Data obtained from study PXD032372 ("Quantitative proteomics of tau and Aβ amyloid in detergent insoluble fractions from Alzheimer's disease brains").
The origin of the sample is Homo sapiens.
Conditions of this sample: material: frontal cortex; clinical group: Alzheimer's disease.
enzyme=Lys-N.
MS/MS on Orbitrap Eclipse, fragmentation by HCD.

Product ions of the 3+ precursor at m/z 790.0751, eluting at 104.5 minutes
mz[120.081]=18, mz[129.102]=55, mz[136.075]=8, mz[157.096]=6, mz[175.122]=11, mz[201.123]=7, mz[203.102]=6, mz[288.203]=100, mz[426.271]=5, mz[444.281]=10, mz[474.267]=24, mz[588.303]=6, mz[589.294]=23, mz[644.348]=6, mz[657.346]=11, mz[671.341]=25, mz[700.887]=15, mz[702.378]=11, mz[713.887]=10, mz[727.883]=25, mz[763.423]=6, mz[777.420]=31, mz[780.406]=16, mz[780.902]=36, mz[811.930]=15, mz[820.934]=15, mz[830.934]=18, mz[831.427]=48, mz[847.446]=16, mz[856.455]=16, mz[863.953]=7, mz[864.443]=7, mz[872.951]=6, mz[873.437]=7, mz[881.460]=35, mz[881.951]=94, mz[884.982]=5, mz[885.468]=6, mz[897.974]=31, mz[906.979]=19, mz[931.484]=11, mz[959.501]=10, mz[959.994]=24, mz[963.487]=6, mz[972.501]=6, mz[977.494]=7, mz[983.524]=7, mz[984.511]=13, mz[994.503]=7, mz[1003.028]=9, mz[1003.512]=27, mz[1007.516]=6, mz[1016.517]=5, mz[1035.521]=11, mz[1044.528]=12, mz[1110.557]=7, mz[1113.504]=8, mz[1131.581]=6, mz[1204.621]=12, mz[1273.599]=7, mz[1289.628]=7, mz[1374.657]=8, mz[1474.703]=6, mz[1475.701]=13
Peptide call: KIGQKSYDPFASSEKIQQQVS
ID confidence: 90%
Modified residues: none
Elemental formula: C104H166N28O35
Precursor error: -1.5 ppm
Intensity explained: 21%
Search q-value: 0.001
Source protein: Inositol polyphosphate multikinase (IPMK, Q8NFU5)
Protein's organism: Homo sapiens
Precursor neutral mass: 2367.203 Da
Identified fragments:
m/z 881.951: b16-NH3++
m/z 881.460: b16-H2O++
m/z 589.294: y5+
m/z 120.081: imm F
m/z 1204.621: y11+
m/z 702.378: y6+
m/z 1035.521: y18++
m/z 959.501: y8+
m/z 136.075: imm Y
Probably co-isolated: KLTTPTYGDLNHLVSATMSGVTTC[Carbamidomethyl]LRFPGQLNADLR, charge 5, m/z 790.41; its peaks: y2+ 288.203, b4+ 444.281, y4+ 474.267, b9+ 977.494, y9+ 983.524